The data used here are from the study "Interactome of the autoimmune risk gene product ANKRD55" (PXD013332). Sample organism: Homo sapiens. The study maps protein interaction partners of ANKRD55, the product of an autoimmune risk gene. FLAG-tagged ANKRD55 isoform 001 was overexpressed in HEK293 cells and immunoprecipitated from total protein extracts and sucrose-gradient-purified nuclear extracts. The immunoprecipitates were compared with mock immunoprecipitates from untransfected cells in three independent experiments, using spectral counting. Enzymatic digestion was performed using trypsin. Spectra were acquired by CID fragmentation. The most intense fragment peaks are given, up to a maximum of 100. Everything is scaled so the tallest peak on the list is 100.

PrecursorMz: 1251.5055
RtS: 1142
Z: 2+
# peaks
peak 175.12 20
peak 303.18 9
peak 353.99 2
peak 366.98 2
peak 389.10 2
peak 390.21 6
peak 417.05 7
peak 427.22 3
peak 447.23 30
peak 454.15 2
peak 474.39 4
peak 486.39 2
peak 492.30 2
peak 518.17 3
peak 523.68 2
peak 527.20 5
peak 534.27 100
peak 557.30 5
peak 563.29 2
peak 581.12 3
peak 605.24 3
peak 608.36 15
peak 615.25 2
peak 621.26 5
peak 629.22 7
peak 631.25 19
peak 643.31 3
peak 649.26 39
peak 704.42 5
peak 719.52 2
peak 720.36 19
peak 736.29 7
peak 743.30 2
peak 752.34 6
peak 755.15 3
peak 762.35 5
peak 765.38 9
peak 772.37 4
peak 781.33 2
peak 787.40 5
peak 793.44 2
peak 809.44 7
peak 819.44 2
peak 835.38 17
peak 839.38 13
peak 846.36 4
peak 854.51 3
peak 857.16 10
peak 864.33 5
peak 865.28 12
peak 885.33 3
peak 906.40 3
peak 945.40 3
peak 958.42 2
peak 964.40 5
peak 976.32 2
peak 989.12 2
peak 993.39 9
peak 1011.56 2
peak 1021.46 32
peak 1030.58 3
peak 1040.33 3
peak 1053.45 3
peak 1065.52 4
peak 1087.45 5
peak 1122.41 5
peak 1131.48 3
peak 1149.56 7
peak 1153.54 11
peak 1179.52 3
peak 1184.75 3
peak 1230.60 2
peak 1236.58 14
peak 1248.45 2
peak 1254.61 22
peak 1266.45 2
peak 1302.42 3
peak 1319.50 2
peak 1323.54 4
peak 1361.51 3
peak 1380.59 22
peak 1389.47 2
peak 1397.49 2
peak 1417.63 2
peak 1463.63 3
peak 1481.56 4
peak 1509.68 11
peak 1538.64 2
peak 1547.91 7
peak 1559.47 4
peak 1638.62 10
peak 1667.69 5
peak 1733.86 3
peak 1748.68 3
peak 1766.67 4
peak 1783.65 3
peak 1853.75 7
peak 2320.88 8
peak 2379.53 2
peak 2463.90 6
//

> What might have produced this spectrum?
GTM(ox)DDISQEEGSSQGEDSVSGSQR (firm)

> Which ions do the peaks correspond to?
m/z 534.27: y5
m/z 649.26: b6
m/z 1021.46: y10
m/z 447.23: y4
m/z 1380.59: y14
m/z 175.12: y1
m/z 720.36: y7
m/z 631.25: b6-H2O
m/z 835.38: y8
m/z 993.39: b9
m/z 303.18: y2
m/z 1853.75: y18
m/z 736.29: b7
m/z 390.21: y3
m/z 1122.41: b10
m/z 864.33: b8
m/z 1481.56: b14
m/z 1248.45: b12-H2O